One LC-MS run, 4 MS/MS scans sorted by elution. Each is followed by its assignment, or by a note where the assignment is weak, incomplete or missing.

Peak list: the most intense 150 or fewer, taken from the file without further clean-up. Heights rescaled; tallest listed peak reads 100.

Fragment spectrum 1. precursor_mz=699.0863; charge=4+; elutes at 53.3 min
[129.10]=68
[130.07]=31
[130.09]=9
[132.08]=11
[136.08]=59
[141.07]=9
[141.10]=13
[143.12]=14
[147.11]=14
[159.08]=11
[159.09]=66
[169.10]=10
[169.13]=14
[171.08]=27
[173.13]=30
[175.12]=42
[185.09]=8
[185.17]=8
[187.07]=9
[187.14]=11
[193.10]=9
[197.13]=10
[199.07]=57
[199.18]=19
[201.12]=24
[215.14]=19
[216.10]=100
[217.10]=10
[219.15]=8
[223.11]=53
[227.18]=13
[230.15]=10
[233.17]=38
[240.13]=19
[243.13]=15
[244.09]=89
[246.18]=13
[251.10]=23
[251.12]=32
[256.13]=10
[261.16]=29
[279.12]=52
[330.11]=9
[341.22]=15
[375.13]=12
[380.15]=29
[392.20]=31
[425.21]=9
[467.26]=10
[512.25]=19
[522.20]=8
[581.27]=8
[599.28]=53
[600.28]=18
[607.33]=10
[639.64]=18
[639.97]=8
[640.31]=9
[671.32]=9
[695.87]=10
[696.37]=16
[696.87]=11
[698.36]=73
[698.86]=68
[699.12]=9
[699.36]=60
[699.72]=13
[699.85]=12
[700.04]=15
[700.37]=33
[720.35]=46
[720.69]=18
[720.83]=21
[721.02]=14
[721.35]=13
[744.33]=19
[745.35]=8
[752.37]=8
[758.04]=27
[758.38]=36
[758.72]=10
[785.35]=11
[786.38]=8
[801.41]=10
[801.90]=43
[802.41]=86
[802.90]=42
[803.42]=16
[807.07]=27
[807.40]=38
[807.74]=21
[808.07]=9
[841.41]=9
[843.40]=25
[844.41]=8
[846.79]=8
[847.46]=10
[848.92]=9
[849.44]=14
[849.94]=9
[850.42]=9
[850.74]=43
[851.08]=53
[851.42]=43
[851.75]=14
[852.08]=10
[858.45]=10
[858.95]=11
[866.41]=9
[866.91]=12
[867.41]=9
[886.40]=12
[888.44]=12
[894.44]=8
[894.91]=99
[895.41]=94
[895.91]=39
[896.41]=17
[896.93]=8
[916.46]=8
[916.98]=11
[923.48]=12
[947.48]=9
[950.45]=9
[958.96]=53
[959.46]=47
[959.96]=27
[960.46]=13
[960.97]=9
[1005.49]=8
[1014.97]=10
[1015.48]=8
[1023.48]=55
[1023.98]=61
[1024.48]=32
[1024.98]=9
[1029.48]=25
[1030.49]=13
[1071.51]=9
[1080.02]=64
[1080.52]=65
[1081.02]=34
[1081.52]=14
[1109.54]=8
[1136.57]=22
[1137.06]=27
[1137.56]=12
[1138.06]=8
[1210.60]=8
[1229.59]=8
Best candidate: (+57.02)-GEMFILEKGEYPRWNTWSSSYR (prob. 55%); or GE(+57.02)MFILEKGEYPRWNTWSSSYR (prob. 15%)
Positional isomers that this scan does not fully resolve.
Peak assignments for the leading candidate:
216.10,a2+
894.91,y14++
895.41,y14++ isotope
244.09,b2+
159.09,immonium W
1080.52,y17++ isotope
1080.02,y17++
1023.98,y16++ isotope
136.08,immonium Y
1023.48,y16++
851.08,y20+++ isotope
223.11,internal SY-CO
599.28,y5+
958.96,y15++
279.12,internal MF
959.46,y15++ isotope
720.35,y11++
850.74,y20+++
851.42,y20+++ 2nd isotope
175.12,y1+
895.91,y14++ 2nd isotope
233.17,internal FI-CO
807.40,y19+++ isotope
758.38,y18+++ isotope
1081.02,y17++ 2nd isotope
1024.48,y16++ 2nd isotope
251.12,internal MF-CO
392.20,internal MFI
261.16,internal FI
807.07,y19+++
1137.06,y18++ isotope
758.04,y18+++
959.96,y15++ 2nd isotope
251.10,internal SY
1136.57,y18++
807.74,y19+++ 2nd isotope
512.25,y4+
215.14,internal LE-CO
199.18,internal IL-CO
639.64,y15+++
600.28,y5+ isotope
896.41,y14++ 3rd isotope
243.13,internal LE
851.75,y20+++ 3rd isotope
1081.52,y17++ 3rd isotope
227.18,internal IL
960.46,y15++ 3rd isotope
886.40,y7+
375.13,b3+
866.91,y13++ isotope
888.44,b14-H2O++
1137.56,y18++ 2nd isotope
159.08,internal GE-CO
785.35,y6+
758.72,y18+++ 2nd isotope
1014.97,y16-NH3++
217.10,a2+ isotope
950.45,y15-NH3++
187.07,internal GE
808.07,y19+++ 3rd isotope
425.21,y3+
1071.51,y17-NH3++
866.41,y13++
1024.98,y16++ 3rd isotope
841.41,internal PRWNTW
867.41,y13++ 2nd isotope
1138.06,y18++ 3rd isotope
581.27,y5-H2O+
1015.48,y16-NH3++ isotope
522.20,b4+

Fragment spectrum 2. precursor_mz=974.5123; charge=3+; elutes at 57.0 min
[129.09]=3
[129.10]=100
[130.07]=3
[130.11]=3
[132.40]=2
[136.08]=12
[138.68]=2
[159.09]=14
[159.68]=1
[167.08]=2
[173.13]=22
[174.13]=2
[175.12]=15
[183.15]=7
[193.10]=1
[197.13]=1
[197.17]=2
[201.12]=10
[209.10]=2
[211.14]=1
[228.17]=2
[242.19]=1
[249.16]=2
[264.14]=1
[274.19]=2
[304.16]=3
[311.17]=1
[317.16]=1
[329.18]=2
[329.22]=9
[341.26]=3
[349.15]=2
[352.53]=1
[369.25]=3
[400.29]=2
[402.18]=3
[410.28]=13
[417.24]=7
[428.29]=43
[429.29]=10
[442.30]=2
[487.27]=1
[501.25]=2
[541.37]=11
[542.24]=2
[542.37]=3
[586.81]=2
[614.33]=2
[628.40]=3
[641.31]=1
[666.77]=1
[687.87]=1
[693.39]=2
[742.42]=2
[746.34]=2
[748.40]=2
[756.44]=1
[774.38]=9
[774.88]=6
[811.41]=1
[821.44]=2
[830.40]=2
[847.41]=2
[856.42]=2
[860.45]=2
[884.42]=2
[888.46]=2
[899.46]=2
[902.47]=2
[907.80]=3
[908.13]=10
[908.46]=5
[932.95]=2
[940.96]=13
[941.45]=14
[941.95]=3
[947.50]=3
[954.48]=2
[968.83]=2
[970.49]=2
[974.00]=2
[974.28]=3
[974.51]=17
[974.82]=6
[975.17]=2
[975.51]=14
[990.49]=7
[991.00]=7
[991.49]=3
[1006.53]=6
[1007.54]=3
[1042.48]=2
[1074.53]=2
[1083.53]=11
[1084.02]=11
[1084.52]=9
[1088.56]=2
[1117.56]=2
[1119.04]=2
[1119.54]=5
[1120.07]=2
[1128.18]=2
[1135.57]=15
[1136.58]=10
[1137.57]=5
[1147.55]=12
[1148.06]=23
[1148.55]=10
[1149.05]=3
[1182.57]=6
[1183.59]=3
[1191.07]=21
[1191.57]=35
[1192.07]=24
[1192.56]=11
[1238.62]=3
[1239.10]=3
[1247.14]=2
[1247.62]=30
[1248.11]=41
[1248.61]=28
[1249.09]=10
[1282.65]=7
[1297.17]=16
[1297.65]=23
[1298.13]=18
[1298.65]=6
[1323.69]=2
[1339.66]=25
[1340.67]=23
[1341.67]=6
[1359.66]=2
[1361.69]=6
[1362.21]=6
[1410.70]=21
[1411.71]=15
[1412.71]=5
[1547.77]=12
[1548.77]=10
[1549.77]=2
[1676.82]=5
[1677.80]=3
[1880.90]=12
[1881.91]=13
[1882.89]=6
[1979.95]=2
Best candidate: SLKVLSGAWVGFEHAGFQ(+0.98)GQQYILER (prob. 98%)
Elemental formula: C135H201N35O38
Mass error: +9.5 ppm
Backbone bonds with an ion: 21 of 25
From protein: Beta-crystallin A4 (CRYBA4, P53673)
Taxon: Homo sapiens
Peak assignments:
428.29,b4+
1248.11,y22++ isotope
1191.57,y21++ isotope
1247.62,y22++
1248.61,y22++ 2nd isotope
1339.66,y11+
1192.07,y21++ 2nd isotope
1148.06,y20++ isotope
1340.67,y11+ isotope
173.13,a2+
1191.07,y21++
1410.70,y12+
974.51,p+++
1297.17,y23++
1135.57,y9+
1411.71,y12+ isotope
175.12,y1+
941.45,y16++ isotope
159.09,immonium W
410.28,b4-H2O+
940.96,y16++
1881.91,y16+ isotope
1147.55,y20++
1547.77,y13+
1880.90,y16+
136.08,immonium Y
541.37,b5+
1083.53,y18++
1192.56,y21++ 3rd isotope
1136.58,y9+ isotope
1548.77,y13+ isotope
429.29,b4+ isotope
201.12,b2+
1148.55,y20++ 2nd isotope
329.22,b3+
774.38,y13++
990.49,y17++
417.24,y3+
991.00,y17++ isotope
1282.65,y10+
1006.53,y8+
1341.67,y11+ 2nd isotope
1182.57,y21-NH3++
774.88,y13++ isotope
1412.71,y12+ 2nd isotope
1119.54,y19++ isotope
1676.82,y14+
402.18,internal SGAW
1007.54,y8+ isotope
1239.10,y22-NH3++
1238.62,y22-H2O++
628.40,b6+
1149.05,y20++ 3rd isotope
304.16,y2+
341.26,internal LKV
907.80,y24+++
542.37,b5+ isotope
941.95,y16++ 2nd isotope
400.29,a4+
1549.77,y13+ 2nd isotope
1979.95,y17+
968.83,p-NH3+++
693.39,y5+
1119.04,y19++
830.40,y14-NH3++
1117.56,y9-H2O+
1074.53,y18-H2O++
209.10,internal HA
228.17,internal KV
821.44,y6+
329.18,internal LSGA
174.13,a2+ isotope
242.19,internal LK
687.87,b13++

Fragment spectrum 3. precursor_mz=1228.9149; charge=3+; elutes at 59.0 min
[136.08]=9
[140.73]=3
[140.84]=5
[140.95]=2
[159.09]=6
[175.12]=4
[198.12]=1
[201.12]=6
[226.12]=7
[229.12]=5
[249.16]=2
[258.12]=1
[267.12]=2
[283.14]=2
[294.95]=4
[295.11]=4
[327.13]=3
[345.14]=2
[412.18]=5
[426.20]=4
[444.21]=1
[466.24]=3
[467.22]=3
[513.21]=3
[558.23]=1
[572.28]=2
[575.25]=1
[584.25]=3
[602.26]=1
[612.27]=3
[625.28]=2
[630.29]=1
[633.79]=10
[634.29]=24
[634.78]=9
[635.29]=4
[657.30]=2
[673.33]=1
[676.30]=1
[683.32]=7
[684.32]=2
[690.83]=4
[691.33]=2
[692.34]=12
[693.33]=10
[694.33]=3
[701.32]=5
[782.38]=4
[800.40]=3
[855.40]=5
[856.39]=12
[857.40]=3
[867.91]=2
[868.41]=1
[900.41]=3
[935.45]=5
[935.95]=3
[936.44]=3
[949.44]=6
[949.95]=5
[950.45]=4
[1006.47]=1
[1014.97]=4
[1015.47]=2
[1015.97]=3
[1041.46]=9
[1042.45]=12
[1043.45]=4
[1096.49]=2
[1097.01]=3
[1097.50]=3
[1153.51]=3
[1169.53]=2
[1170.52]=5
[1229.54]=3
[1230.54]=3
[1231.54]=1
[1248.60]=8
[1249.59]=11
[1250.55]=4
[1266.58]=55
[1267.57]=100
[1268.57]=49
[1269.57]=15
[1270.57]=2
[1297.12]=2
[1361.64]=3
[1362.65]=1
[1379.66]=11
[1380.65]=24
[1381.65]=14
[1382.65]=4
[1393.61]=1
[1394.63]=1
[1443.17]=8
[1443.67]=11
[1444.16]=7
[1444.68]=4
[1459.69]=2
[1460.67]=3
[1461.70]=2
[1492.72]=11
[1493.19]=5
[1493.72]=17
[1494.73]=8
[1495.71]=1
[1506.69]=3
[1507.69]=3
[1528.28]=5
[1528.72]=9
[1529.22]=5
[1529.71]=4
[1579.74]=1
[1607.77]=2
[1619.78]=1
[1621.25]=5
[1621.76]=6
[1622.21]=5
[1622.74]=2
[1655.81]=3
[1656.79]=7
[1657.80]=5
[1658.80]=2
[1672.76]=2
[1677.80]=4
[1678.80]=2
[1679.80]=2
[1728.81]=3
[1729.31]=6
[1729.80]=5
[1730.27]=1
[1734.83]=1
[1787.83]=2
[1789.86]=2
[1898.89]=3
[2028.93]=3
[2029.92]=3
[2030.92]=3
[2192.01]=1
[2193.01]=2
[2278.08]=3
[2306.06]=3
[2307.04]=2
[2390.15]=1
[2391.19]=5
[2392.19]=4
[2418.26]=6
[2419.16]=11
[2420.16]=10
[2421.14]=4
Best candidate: VEGGTWAVYERPNFAGYMYILPQGEYPEYQ(+0.98)R (prob. 85%); or VEGGTWAVYERPNFAGYMYILPQ(+0.98)GEYPEYQR (prob. 5%)
Positional isomers that this scan does not fully resolve.
Elemental formula: C171H238N40O50S
Mass error: +5.4 ppm
Backbone bonds with an ion: 23 of 30
From protein: Gamma-crystallin S (CRYGS, P22914)
Taxon: Homo sapiens
Peak assignments for the leading candidate:
1267.57,y10+
1268.57,y10+ isotope
634.29,y10++
1380.65,y11+
1493.72,y12+
1269.57,y10+ 2nd isotope
1381.65,y11+ isotope
1042.45,y8+
856.39,y6+
1443.67,y23++ isotope
1492.72,y24++
1249.59,b22-NH3++
693.33,y5+
634.78,y10++ isotope
136.08,immonium Y
1443.17,y23++
1248.60,b11+
1494.73,y12+ isotope
226.12,internal PQ
1656.79,y13+
683.32,b7-H2O+
201.12,a2+
1729.31,y29++ isotope
159.09,immonium W
949.44,b17++
229.12,b2+
701.32,b7+
1170.52,y9+
1657.80,y13+ isotope
1729.80,y29++ 2nd isotope
1621.25,y26++
412.18,internal PQGE
1043.45,y8+ isotope
1677.80,b15+
175.12,y1+
1382.65,y11+ 2nd isotope
1250.55,y10-NH3+
295.11,internal YM
1014.97,b18++
635.29,y10++ 2nd isotope
690.83,y11++
426.20,b5-H2O+
782.38,b8-H2O+
2029.92,b18+ isotope
1015.97,b18++ 2nd isotope
1728.81,y29++
1361.64,y22++
467.22,y3+
513.21,y8-NH3++
2028.93,b18+
612.27,b6-H2O+
800.40,b8+
694.33,y5+ isotope
2030.92,b18+ 2nd isotope
857.40,y6+ isotope
1658.80,y13+ 2nd isotope
684.32,b7-H2O+ isotope
867.91,b16++
1096.49,b19++
691.33,y11++ isotope
1678.80,b15+ isotope
625.28,y10-H2O++
1297.12,y21++
2193.01,b19+ isotope
267.12,internal YM-CO
1015.47,b18++ isotope
1679.80,b15+ 2nd isotope
345.14,internal EGGT
283.14,internal PQG
1270.57,y10+ 3rd isotope
1787.83,y14+
1459.69,b13+
575.25,internal PQGEY
676.30,y5-NH3+
868.41,b16++ isotope
673.33,b12++
1006.47,b18-NH3++
630.29,b6+
258.12,internal WA
2192.01,b19+
444.21,b5+
198.12,internal PQ-CO
1734.83,b16+

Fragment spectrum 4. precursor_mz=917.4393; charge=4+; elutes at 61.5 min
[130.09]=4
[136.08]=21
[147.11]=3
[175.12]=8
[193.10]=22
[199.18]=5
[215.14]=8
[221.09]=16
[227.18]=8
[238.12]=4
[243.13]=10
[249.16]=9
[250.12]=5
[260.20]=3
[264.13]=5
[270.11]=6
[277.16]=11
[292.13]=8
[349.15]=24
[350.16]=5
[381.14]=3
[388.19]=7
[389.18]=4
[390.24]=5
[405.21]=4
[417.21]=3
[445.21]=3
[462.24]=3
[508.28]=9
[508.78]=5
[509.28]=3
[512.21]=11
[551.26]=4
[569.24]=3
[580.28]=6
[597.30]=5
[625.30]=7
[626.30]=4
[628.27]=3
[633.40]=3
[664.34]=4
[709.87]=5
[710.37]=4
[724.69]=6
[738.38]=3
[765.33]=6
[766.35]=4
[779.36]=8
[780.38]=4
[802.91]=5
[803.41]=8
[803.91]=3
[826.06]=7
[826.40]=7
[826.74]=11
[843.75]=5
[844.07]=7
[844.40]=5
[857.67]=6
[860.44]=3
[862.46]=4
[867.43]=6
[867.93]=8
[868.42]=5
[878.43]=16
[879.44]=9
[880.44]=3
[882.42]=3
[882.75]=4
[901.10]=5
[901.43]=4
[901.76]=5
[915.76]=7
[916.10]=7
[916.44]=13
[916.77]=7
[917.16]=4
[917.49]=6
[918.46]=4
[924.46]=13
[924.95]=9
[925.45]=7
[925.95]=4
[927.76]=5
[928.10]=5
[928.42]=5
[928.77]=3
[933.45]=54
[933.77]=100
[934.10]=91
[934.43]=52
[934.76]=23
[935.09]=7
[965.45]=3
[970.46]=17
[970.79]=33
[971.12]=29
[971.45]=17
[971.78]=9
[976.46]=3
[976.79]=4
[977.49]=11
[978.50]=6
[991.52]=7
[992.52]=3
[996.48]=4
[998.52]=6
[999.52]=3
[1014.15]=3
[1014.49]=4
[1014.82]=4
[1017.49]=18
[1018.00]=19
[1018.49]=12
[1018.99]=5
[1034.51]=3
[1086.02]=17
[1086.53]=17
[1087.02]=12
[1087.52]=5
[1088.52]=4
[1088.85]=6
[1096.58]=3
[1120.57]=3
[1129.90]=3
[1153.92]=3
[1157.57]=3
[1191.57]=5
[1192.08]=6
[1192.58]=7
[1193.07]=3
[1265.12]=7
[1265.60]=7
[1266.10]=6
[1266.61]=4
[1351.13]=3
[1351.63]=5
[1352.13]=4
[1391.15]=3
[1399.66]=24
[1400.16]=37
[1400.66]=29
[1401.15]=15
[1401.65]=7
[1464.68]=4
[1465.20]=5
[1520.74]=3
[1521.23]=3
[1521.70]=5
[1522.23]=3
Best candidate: unidentified

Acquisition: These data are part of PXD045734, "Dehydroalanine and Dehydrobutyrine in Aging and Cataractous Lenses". The sample material stems from Homo sapiens. Sample conditions: material: lens fiber cells; extract: urea-insoluble fraction; lens region: inner nucleus. Protease used: trypsin. Setup: Q Exactive, HCD.